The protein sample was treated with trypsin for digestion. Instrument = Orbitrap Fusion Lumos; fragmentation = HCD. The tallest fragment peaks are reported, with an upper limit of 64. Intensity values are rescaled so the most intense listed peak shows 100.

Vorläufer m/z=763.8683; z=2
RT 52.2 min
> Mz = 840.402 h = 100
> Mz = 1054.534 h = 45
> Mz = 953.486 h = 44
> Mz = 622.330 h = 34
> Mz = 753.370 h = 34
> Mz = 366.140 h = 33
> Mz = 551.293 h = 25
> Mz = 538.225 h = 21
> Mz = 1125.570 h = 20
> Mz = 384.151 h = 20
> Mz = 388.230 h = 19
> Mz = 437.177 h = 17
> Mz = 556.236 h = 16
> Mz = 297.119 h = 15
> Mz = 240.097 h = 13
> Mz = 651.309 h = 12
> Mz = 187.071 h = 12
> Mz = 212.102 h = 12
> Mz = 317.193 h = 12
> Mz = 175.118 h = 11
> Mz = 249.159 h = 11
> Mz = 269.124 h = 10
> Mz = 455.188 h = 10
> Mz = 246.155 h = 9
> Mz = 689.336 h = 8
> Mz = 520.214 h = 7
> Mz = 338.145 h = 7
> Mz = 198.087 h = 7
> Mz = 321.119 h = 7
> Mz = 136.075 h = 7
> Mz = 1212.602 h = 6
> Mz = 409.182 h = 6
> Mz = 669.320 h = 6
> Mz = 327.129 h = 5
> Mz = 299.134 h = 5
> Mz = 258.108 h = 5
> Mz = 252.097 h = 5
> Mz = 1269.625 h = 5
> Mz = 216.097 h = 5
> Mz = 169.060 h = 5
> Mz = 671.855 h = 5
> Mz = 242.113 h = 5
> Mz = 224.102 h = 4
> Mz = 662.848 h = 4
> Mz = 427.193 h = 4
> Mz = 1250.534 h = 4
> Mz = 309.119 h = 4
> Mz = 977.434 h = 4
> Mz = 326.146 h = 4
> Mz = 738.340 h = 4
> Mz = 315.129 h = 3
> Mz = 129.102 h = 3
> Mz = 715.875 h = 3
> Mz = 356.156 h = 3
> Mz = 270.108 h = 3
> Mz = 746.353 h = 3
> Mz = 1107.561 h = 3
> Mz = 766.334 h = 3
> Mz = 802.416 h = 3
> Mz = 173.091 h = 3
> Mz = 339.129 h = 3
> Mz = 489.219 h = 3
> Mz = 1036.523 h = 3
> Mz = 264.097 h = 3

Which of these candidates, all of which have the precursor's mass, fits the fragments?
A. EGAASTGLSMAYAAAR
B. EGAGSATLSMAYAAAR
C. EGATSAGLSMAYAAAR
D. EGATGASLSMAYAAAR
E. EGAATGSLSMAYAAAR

B fits best.

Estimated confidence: near certain
Interpreted peaks: [(175.118, "y1 +R"), (246.155, "y2 +A"), (317.193, "y3 +A"), (388.230, "y4 +A"), (551.293, "y5 +Y"), (622.330, "y6 +A"), (753.370, "y7 +M"), (840.402, "y8 +S"), (953.486, "y9 +L"), (1054.534, "y10 +T"), (1125.570, "y11 +A"), (1212.602, "y12 +S"), (1269.625, "y13 +G"), (187.071, "b2 +EG"), (258.108, "b3 +A"), (315.129, "b4 +G"), (1036.523, "y10-H2O"), (1107.561, "y11-H2O"), (169.060, "b2-H2O"), (240.097, "b3-H2O"), (297.119, "b4-H2O"), (384.151, "b5-H2O"), (455.188, "b6-H2O"), (556.236, "b7-H2O"), (669.320, "b8-H2O"), (173.091, "int. AT"), (198.087, "int. AGS-H2O"), (216.097, "int. AGS"), (136.075, "Y immonium")]